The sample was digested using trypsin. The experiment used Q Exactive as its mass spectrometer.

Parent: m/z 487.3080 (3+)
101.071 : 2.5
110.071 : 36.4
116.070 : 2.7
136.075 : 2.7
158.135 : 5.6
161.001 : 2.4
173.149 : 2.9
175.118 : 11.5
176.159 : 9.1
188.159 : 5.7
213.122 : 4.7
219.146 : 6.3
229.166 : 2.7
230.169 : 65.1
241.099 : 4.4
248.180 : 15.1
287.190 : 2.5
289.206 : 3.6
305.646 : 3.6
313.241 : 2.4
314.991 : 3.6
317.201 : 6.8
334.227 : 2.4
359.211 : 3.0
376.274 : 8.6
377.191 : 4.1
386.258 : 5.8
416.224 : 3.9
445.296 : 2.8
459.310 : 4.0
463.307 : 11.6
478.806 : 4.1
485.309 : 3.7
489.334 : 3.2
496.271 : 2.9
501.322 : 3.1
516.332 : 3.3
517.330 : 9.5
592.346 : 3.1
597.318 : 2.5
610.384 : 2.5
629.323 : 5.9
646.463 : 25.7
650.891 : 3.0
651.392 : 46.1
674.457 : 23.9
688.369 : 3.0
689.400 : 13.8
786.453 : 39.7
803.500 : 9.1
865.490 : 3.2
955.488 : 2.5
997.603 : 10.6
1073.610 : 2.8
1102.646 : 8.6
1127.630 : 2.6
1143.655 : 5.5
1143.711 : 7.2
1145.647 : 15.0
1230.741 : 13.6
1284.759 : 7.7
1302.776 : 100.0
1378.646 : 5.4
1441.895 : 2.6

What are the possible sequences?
{"(+229.16)-SK(+229.16)PPESK(+229.16)": 0.99}

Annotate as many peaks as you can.
mz,ion
230.169,intact tag
289.206,a1
317.201,b1
376.274,y1
386.258,b3^2
445.296,y2-H2O
463.307,y2
592.346,y3
646.463,a2
674.457,b2
689.400,y4
786.453,y5
997.603,b5
1143.711,y6

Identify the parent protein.
RRM domain-containing protein (NEMVEDRAFT_v1g241400, A7RXQ2), residues 844 to 850.

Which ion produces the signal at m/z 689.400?
For m/z 689.400, the assignment is y4: the last 4 residues (PESK), charge 1+.

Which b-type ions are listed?
b1, b2, b3 and b5.